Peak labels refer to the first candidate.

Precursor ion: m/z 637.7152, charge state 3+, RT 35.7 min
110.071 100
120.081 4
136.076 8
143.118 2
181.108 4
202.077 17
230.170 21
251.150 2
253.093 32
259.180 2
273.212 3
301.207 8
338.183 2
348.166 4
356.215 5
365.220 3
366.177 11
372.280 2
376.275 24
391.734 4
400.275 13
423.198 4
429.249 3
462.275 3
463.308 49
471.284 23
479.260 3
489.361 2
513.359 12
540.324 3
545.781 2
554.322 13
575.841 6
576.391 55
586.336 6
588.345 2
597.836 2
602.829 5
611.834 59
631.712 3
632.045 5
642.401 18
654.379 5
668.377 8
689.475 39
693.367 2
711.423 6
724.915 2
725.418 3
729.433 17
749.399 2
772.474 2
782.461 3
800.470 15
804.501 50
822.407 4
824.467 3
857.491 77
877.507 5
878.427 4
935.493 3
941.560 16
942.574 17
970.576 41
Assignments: 110.071 (H immonium), 857.491 (b7), 611.834 (b10^2), 576.391 (y3), 804.501 (y5), 463.308 (y2), 970.576 (b8), 689.475 (y4), 253.093 (internal-HD), 376.275 (y1), 471.284 (y6^2), 230.170 (whole tag), 642.401 (b4), 729.433 (b5), 941.560 (y6), 800.470 (b6), 400.275 (b2), 554.322 (b9^2), 513.359 (b3), 366.177 (internal-IHD), 301.207 (b1), 668.377 (b11^2), 711.423 (b5-H2O), 632.045 (parent-NH3^3), 602.829 (b10-H2O^2), 423.198 (internal-GIHD), 479.260 (internal-IHDI), 631.712 (parent-H2O^3), 462.275 (y6-H2O^2), 782.461 (b6-H2O), 725.418 (b12^2+i), 273.212 (a1), 772.474 (a6), 372.280 (a2), 251.150 (internal-IH), 724.915 (b12^2)
Top candidate: (+229.16)-AVLESAGIHDILSK(+229.16) (confidence 0.99)
Chemical formula: C80[13C]8H149N19[15N]2O25
Calculated monoisotopic mass: 1910.1243 Da
Precursor mass error: -0.3 ppm
Cleavages seen: 13 of 13
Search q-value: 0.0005

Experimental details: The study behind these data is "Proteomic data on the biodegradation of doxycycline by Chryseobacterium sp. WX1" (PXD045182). Sample: Chryseobacterium sp. P567. Experimental condition: strain: WX1; material: cells; time: 24 h; medium: doxycycline degradation medium. Digestion was done with trypsin. Tandem mass spectra were obtained on Orbitrap Exploris 480 by means of HCD fragmentation.